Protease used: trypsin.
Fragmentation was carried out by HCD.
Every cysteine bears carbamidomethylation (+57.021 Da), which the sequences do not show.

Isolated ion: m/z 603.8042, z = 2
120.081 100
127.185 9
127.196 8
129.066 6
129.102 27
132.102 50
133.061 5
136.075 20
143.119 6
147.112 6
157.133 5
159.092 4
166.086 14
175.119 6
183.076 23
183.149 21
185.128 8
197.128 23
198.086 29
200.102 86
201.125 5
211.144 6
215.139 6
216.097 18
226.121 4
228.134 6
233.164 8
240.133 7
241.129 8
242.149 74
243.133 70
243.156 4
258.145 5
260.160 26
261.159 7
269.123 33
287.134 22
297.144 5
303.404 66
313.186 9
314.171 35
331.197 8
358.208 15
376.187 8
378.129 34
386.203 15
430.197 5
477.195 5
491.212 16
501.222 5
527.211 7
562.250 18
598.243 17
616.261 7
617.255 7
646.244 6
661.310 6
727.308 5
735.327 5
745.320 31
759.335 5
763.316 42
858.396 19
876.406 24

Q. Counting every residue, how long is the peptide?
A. 12 residues in total.

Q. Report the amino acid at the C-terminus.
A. Leucine or isoleucine, written L/I.

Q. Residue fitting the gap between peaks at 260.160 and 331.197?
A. The spacing comes out at 71.037. That corresponds to alanine (A), residue mass 71.037.

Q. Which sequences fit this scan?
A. AGSAVDDFIAQL [almost certain]

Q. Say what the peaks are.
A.
- 120.081: immonium F
- 129.066: b2
- 132.102: y1
- 157.133: int(IA-CO)
- 185.128: int(IA)
- 198.086: b3-H2O
- 200.102: int(AQ)
- 216.097: b3
- 233.164: int(FI-CO)
- 240.133: int(SAV-H2O)
- 242.149: y2-H2O
- 243.133: y2-NH3
- 258.145: int(SAV)
- 260.160: y2
- 261.159: int(FI)
- 269.123: b4-H2O
- 287.134: b4
- 313.186: y3-H2O
- 314.171: y3-NH3
- 331.197: y3
- 358.208: a5
- 376.187: int(DFI)
- 378.129: int(DDF)
- 386.203: b5
- 477.195: int(VDDF)
- 491.212: int(DDFI)
- 598.243: b7-H2O
- 616.261: b7
- 745.320: b8-H2O
- 858.396: b9-H2O
- 876.406: b9